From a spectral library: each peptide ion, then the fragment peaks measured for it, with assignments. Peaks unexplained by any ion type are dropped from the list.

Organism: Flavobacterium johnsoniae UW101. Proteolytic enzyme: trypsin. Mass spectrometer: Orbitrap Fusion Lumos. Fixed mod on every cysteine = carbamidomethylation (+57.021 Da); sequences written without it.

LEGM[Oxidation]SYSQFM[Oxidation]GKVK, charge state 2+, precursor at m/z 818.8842
136.075 21 = Imm-Y
147.112 55 = y1
215.138 92 = a2
243.133 55 = b2
246.181 26 = y2
300.154 85 = b3
316.094 19 = internal EGM[Oxidation]-H2O
334.106 22 = internal EGM[Oxidation]
431.296 36 = y4
876.488 96 = y8-CH4SO
940.485 100 = y8
1039.548 57 = y9-CH4SO
1126.584 68 = y10-CH4SO
1190.576 56 = y10
1330.643 49 = y12-CH4SO
Assignment confidence: high